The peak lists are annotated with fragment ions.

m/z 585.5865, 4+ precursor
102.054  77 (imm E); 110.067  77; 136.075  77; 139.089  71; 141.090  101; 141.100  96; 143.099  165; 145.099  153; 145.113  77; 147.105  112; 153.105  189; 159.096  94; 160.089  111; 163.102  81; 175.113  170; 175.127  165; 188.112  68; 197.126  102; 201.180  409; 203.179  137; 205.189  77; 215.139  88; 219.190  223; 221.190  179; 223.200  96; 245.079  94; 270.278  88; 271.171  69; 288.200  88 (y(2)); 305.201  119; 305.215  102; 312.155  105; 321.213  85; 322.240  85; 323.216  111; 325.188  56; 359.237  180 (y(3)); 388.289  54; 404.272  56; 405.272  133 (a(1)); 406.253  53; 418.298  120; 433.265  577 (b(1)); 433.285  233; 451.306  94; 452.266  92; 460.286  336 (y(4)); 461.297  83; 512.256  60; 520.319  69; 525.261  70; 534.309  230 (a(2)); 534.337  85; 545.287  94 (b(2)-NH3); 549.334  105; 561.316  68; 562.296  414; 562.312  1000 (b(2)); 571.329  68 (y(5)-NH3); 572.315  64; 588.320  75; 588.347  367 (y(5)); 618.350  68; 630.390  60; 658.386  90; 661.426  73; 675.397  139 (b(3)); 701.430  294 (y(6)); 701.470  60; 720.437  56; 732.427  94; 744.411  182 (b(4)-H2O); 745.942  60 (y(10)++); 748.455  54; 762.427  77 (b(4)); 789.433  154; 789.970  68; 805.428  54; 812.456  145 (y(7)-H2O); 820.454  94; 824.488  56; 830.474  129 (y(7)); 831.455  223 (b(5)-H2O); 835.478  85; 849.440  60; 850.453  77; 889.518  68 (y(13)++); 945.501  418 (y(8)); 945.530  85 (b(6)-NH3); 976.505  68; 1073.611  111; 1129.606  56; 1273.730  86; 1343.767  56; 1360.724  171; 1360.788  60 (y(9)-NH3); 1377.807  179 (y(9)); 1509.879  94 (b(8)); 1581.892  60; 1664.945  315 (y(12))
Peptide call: [iTRAQ8plex]-QEISSLK[iTRAQ8plex]DELQTALR, very strong
Chemical formula: C87[13C]14H175N27[15N]2O33; Calculated monoisotopic mass: 2338.3317 Da; Precursor mass error: -6.3 ppm; Explained intensity: 42%; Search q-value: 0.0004; Protein match: Myosin phosphatase Rho-interacting protein (Mprip, P97434); Protein positions: 917-931; Taxon: Mus musculus; Precursor neutral mass: 2338.317 Da

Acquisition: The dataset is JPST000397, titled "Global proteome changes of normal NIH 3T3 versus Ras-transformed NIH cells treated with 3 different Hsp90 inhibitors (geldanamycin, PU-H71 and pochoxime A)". Taxonomy: Mus musculus. The enzyme used for digestion was trypsin. Measurements were performed with TripleTOF 5600 as the instrument.